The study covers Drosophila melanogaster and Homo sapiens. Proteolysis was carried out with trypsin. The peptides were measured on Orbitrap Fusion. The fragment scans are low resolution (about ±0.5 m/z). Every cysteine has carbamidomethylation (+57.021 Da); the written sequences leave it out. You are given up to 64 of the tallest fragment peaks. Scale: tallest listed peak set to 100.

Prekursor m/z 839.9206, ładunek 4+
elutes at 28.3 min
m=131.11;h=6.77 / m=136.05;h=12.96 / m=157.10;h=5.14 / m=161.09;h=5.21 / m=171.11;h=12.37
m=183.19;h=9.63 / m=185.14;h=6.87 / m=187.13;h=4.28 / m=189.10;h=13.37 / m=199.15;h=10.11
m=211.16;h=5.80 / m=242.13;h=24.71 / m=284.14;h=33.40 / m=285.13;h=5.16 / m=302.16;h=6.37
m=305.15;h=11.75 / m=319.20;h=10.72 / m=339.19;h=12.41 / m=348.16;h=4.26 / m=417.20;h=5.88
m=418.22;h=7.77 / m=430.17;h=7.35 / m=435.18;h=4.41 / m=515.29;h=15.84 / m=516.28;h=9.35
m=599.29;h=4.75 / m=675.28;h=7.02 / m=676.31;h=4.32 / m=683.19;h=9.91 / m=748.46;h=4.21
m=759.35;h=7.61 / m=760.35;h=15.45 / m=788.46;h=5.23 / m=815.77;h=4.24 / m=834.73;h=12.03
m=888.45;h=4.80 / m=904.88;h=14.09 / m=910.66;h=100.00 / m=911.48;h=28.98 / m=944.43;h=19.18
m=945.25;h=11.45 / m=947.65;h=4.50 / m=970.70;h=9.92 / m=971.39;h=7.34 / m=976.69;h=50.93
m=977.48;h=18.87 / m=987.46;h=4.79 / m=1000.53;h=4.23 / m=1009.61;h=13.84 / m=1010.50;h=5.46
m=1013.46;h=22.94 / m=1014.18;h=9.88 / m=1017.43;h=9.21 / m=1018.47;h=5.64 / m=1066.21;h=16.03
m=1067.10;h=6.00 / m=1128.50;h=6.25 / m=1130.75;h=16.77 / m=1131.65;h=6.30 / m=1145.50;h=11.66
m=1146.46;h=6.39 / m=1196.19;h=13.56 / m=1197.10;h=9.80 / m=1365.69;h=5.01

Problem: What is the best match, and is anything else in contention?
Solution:
1) STIQPTPLQMELEEEIHQHQAQLCPITGK [firm, 99%]

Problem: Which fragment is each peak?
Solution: 161.09 -> a2; 171.11 -> b2-H2O; 187.13 -> y2-NH3; 189.10 -> b2; 284.14 -> b3-H2O; 302.16 -> b3; 305.15 -> y3; 418.22 -> y4; 430.17 -> b4; 515.29 -> y5; 675.28 -> y6; 759.35 -> y13^2+; 788.46 -> y7; 815.77 -> y14^2+; 910.66 -> y23^3+; 944.43 -> y24^3+; 976.69 -> y25^3+; 987.46 -> y9; 1000.53 -> y17-H2O^2+; 1009.61 -> y17^2+; 1066.21 -> y18^2+; 1130.75 -> y19^2+; 1196.19 -> y20^2+

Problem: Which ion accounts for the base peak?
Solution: m/z 910.66 is identified as y23^3+, representing the last 23 residues (PLQMELEEEIHQHQAQLCPITGK), charge 3+.

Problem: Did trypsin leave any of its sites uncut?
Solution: Count: 0.